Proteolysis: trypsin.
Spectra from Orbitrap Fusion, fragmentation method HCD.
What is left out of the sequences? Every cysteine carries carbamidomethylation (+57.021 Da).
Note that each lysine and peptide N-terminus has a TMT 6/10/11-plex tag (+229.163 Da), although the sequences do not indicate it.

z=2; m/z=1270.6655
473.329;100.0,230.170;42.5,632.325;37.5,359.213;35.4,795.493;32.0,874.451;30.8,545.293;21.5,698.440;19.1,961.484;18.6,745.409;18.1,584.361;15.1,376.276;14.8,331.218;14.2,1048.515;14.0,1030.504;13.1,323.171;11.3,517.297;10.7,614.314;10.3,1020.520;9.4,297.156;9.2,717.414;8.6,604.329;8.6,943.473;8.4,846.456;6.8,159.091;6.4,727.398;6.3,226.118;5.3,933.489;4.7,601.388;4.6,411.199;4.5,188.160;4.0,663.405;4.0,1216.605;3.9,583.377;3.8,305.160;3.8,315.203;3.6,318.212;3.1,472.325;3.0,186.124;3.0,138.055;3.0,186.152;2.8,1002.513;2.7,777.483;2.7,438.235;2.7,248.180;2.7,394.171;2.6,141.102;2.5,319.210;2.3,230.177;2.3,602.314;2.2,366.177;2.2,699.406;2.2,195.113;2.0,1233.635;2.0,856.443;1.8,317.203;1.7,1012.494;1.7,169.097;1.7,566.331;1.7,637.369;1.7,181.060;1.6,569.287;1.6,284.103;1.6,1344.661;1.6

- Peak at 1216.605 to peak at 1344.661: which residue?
  Observed 128.056, residue mass 128.059, matched to glutamine (Q).

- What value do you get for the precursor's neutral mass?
  Neutral mass = 2 × (m/z − 1.00728) = 2539.316 Da.

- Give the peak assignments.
  y_1 +K = 376.276 | y_2 +P = 473.329 | y_3 +Q = 601.388 | y_4 +P = 698.440 | y_5 +P = 795.493 | b_1 +E = 359.213 | b_2 +W = 545.293 | b_3 +S = 632.325 | b_4 +L = 745.409 | b_5 +E = 874.451 | b_6 +S = 961.484 | b_7 +S = 1048.515 | b_9 +PA = 1216.605 | b_10 +Q = 1344.661 | y_3-H2O = 583.377 | y_3-NH3 = 584.361 | b_3-H2O = 614.314 | b_4-H2O = 727.398 | b_5-H2O = 856.443 | b_6-H2O = 943.473 | b_7-H2O = 1030.504 | a_1 = 331.218 | a_2 = 517.297 | a_3 = 604.329 | a_4 = 717.414 | a_5 = 846.456 | a_6 = 933.489 | a_7 = 1020.520 | internal PA-CO = 141.102 | internal PA = 169.097 | internal PP = 195.113 | internal PQ = 226.118 | internal PAQ = 297.156 | internal PPQ = 323.171 | internal PAQN = 411.199 | imm W = 159.091 | tag ion = 230.170

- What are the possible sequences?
  EWSLESSPAQNWTPPQPK
Assignment confidence: 0.99

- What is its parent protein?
  ADP-ribosylation factor GTPase-activating protein 1 (Arfgap1, Q62848), residues 123 to 140.

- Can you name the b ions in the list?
  b1, b2, b3, b4, b5, b6, b7, b9 and b10.

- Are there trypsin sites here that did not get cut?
  No.